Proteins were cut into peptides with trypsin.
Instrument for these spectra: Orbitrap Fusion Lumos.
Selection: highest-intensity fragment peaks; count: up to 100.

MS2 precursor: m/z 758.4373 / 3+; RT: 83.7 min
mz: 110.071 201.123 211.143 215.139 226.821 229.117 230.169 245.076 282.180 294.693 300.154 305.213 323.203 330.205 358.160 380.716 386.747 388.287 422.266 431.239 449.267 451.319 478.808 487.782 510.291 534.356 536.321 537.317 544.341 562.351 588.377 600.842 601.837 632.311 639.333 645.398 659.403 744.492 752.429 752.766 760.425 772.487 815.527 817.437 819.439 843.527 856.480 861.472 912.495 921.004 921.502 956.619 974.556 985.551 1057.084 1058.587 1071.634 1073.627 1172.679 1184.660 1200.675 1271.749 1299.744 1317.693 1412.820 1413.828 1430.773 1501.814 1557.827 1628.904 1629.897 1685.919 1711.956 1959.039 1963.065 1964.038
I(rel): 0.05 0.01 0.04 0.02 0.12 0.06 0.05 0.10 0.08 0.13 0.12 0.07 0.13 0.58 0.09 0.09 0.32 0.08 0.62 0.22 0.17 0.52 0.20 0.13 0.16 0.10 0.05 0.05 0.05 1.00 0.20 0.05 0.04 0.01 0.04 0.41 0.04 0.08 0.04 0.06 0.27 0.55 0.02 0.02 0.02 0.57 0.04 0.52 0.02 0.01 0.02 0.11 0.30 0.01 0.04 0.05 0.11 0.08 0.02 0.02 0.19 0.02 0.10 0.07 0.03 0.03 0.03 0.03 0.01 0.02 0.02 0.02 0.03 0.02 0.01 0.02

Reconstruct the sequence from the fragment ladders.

The neutral mass is 2272.290 Da for the 3+ precursor at m/z 758.4373.

We read the y series from the C-terminus, starting from water plus a proton (19.018):
y1 451.319: +432.301 = K(+304.21)
y2 588.377: +137.058 = H
y3 645.398: +57.021 = G
y4 760.425: +115.027 = D
y5 861.472: +101.047 = T
y6 974.556: +113.084 = L/I
y7 1073.627: +99.071 = V
y9 1317.693: +244.066 = a gap that fits D + E (order open)
y10 1430.773: +113.080 = L/I
y11 1501.814: +71.041 = A
y13 1711.956: +210.142 = a gap that fits L/I + P (order open)
Interval from the last y ion to the full peptide (MH+): 561.34 = a gap that fits A + W, or R + T, after taking off the terminal +304.21 (order open)

b ions: N-terminus first, starting mass one proton (1.007):
b2 449.267: +448.260 = a gap that fits G + S, after taking off the terminal +304.21 (order open)
b3 562.351: +113.084 = L/I
b4 659.403: +97.052 = P
b5 772.487: +113.084 = L/I
b6 843.527: +71.040 = A
b8 1071.634: +228.107 = a gap that fits D + L/I, or E + V, or M + P (order open)
b9 1200.675: +129.041 = E
b10 1299.744: +99.069 = V
b11 1412.820: +113.076 = L/I
b13 1628.904: +216.084 = a gap that fits C + L/I, or D + T, or E + S (order open)
b14 1685.919: +57.015 = G
Delta mass, final b ion to full peptide (MH+ minus water): 569.37 = a gap that fits H + K(+304.21) (order open)

Across the two ladders, b 1071.634 to the complement of y 1317.693: 115.02 = D

Partial sequence: [448.260 Da]LPLALDEVLTDGHK[+304.2071]. Leu and Ile weigh the same, so both are written L.

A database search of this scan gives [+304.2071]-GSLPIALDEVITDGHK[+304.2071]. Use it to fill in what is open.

The gap of 448.260 is [+304.2071]-GS, calculated 448.261.
Peptide mass: 2272.292 Da (calculated).

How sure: 0.99
Interpreted peaks: {"imm H": 110.071, "internal-SL": 201.123, "internal-LP": 211.143, "internal-IT": 215.139, "internal-LD": 229.117, "internal-DE": 245.076, "internal-PIA": 282.180, "y2++": 294.693, "internal-ALD": 300.154, "intact tag": 305.213, "y3++": 323.203, "internal-LDE": 358.160, "y4++": 380.716, "y5++": 431.239, "b2+": 449.267, "y1+": 451.319, "y6++": 487.782, "internal-PIALD": 510.291, "a3+": 534.356, "y7++": 537.317, "b3-H2O+": 544.341, "b3+": 562.351, "y2+": 588.377, "y8++": 601.837, "internal-PIALDE": 639.333, "y3+": 645.398, "b4+": 659.403, "a5+": 744.492, "p-H2O+++": 752.429, "p-NH3+++": 752.766, "y4+": 760.425, "b5+": 772.487, "a6+": 815.527, "b6+": 843.527, "y13++": 856.480, "y5+": 861.472, "y6+": 974.556, "b8+": 1071.634, "y7+": 1073.627, "a9+": 1172.679, "y8-H2O+": 1184.660, "b9+": 1200.675, "a10+": 1271.749, "b10+": 1299.744, "y9+": 1317.693, "b11+": 1412.820, "b11+ iso1": 1413.828, "y10+": 1430.773, "y11+": 1501.814, "b13+": 1628.904, "b13+ iso1": 1629.897, "b14+": 1685.919, "y13+": 1711.956}